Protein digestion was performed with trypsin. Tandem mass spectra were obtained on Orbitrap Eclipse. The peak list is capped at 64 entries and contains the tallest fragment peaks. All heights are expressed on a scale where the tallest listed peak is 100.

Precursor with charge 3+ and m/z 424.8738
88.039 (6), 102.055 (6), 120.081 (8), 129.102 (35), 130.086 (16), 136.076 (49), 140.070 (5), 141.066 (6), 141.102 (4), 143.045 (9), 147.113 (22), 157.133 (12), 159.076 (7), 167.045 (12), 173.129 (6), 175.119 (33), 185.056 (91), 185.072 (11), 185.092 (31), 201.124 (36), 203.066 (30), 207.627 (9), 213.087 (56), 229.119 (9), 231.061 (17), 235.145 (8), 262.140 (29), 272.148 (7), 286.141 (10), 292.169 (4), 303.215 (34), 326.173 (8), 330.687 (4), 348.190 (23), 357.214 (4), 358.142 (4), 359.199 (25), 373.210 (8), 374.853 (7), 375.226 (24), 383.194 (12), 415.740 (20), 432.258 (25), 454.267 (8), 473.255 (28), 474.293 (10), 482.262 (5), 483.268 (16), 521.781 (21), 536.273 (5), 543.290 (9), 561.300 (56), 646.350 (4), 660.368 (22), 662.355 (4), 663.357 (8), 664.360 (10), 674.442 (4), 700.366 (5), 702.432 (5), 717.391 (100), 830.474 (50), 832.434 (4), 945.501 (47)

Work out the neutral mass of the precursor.
Mass (neutral) 1271.600 Da, computed as (m/z − 1.00728) × 3.

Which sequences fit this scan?
DDPDLGVEEKR [very strong]

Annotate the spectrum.
175.119  y1
303.215  y2
432.258  y3
561.300  y4
660.368  y5
330.687  y5++
717.391  y6
359.199  y6++
830.474  y7
415.740  y7++
945.501  y8
473.255  y8++
521.781  y9++
348.190  y9+++
231.061  b2
207.627  y3-H2O++
543.290  y4-H2O
272.148  y4-H2O++
700.366  y6-NH3
88.039  a1
203.066  a2
185.092  internal DP-CO
201.124  internal DL-CO
213.087  internal DP
229.119  internal DL
286.141  internal DLG
326.173  internal PDL
383.194  internal PDLG
482.262  internal PDLGV
102.055  imm(E)